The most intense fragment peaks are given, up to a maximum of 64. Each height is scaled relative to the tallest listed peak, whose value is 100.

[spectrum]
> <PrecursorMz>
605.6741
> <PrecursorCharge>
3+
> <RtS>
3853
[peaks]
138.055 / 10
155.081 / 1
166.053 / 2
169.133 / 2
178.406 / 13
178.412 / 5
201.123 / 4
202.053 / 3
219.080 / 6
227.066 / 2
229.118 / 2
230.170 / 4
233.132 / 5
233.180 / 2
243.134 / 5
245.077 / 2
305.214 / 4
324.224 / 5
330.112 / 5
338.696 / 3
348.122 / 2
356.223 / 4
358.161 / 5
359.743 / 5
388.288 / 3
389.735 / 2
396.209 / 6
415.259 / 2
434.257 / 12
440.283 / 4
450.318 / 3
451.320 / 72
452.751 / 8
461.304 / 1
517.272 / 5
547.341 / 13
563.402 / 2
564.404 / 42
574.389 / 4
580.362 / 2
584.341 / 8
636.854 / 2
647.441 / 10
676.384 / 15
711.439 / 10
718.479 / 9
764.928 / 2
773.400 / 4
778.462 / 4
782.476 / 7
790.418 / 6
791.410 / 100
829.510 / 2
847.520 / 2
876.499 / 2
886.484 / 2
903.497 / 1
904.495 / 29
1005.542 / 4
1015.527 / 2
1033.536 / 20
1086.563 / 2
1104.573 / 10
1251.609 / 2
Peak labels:
451.320	y1
564.404	y2
711.439	y3
356.223	y3 2+
782.476	y4
434.257	b1
547.341	b2
676.384	b3
791.410	b4
904.495	b5
1033.536	b6
1104.573	b7
1251.609	b8
647.441	y3-CH4SO
324.224	y3-CH4SO 2+
718.479	y4-CH4SO
847.520	y5-CH4SO
773.400	b4-H2O
886.484	b5-H2O
1015.527	b6-H2O
1086.563	b7-H2O
876.499	a5
1005.542	a6
584.341	precursor-CH4SO 3+
201.123	int. DL-CO
219.080	int. AM[Oxidation]
227.066	int. ED-H2O
229.118	int. DL
243.134	int. LE
245.077	int. ED
330.112	int. EAM[Oxidation]-H2O
348.122	int. EAM[Oxidation]
358.161	int. LED
305.214	cleaved tag
Best hit: [TMTpro]-ELEDLEAM[Oxidation]IK[TMTpro] 99%
Mods: a TMTpro tag on the N-terminus, oxidation on M8 and a TMTpro tag on K10
Molecular formula: C67[13C]14H137N13[15N]4O26S
Monoisotopic mass: 1813.9992 Da
Cleavages seen: 9 of 9
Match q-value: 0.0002
From protein: Isoform 3 of Pre-mRNA-processing factor 40 homolog A (PRPF40A, O75400-3)
Residues: 214-223
Species: Homo sapiens
Order not shown by the fragments: none

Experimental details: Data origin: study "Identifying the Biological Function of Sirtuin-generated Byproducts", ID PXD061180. The analysed material came from Homo sapiens. Sample conditions: strain: HCT116; material: cell lysate; extract: soluble fraction after 48-58 °C heat gradient; multiplexed treatments: water control, O-acetyl-ADP-ribose, ADP-ribose, nicotinamide, NAD, AMP (1 mM each). Digestion was done with trypsin. Data were collected with HCD fragmentation on Orbitrap Fusion Lumos.